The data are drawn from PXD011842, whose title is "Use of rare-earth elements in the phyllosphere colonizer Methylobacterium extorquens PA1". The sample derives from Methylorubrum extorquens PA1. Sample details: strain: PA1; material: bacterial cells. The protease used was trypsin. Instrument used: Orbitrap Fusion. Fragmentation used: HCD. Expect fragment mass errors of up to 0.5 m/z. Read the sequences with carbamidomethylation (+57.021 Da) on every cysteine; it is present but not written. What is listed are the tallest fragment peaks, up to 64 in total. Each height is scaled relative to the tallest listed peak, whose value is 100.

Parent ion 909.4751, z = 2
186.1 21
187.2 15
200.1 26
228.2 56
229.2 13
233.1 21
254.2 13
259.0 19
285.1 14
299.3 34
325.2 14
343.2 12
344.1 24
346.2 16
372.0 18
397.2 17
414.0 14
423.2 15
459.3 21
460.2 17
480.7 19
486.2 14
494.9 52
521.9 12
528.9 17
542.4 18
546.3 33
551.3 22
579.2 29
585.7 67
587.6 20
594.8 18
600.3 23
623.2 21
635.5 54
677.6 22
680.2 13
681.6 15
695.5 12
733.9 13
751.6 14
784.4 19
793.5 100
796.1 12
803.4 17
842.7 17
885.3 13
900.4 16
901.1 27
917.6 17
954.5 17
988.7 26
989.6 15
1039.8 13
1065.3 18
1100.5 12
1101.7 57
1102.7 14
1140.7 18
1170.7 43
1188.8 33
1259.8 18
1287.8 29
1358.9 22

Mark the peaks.
233.1 = y2, 346.2 = y3, 546.3 = b4, 803.4 = b6, 917.6 = b7, 988.7 = b8, 494.9 = b8++, 1101.7 = b9, 1188.8 = b10, 1287.8 = b11, 1358.9 = b12, 680.2 = b12++, 793.5 = b14++, 1170.7 = b10-H2O, 989.6 = b8 13C, 1102.7 = b9 13C

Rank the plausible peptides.
REFIQENALSVANLDV (confidence 0.99)

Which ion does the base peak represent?
The signal at m/z 793.5 corresponds to b14++, namely the first 14 residues (REFIQENALSVANL), charge 2+.

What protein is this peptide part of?
DNA gyrase subunit B (gyrB, A0A2N9ARK0), residues 800 to 815 (other genes whose proteins hold it: 1).

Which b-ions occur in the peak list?
b4, b6, b7, b8, b9, b10, b11, b12 and b14.